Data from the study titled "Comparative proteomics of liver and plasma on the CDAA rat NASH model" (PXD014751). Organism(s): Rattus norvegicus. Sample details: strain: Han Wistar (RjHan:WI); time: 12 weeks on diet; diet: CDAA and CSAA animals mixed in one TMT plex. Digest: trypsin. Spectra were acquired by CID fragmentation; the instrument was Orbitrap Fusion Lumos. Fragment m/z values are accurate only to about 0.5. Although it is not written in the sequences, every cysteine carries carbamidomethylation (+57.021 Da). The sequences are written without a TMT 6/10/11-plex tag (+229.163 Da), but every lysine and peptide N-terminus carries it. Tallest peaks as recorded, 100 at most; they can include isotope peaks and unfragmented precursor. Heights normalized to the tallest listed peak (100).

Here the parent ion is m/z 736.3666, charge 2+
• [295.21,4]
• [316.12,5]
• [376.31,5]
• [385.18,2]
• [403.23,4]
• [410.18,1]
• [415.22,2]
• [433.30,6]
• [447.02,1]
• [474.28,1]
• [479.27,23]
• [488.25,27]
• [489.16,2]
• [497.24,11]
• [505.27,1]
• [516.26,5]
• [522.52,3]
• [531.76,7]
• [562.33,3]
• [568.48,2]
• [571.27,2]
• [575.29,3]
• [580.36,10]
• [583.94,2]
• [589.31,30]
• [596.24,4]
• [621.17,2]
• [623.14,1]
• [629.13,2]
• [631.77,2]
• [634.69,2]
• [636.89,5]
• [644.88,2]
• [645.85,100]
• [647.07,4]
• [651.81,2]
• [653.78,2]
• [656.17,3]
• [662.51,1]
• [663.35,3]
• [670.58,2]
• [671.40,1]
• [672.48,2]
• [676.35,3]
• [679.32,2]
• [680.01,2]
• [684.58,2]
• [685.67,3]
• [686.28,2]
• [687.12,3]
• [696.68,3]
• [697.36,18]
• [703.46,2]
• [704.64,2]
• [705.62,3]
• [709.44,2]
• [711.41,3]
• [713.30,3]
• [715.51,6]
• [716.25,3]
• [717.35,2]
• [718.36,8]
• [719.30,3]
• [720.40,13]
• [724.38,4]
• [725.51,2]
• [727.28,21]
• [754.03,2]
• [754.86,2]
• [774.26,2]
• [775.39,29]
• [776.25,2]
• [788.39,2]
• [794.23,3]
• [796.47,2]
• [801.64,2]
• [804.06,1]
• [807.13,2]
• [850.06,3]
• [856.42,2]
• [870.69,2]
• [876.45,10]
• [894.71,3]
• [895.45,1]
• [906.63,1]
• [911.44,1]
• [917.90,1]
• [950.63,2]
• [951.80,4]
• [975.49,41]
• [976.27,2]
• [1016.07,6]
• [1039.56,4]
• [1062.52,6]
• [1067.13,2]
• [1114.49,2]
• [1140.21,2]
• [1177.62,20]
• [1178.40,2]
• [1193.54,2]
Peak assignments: 295.21 -> y2 +LY; 497.24 -> y4 +SD; 596.24 -> y5 +V; 697.36 -> y6 +T; 1114.49 -> y10; 575.29 -> b3 +QGC; 676.35 -> b4 +T; 775.39 -> b5 +V; 876.45 -> b6 +T; 975.49 -> b7 +V; 1062.52 -> b8 +S; 1177.62 -> b9 +D; 479.27 -> y4-H2O; 1039.56 -> y9-H2O; 727.28 -> precursor-H2O^2; 776.25 -> b5 isotope
Candidate: QGCTVTVSDLY
Certainty: 0.98
Other contenders: none in contention
Elemental formula: C60[13C]4H103N14[15N]O22S
Theoretical neutral mass: 1470.7227 Da
Bonds covered: 8 of 10
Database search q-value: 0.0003
Cleavage: one end was not made by the enzyme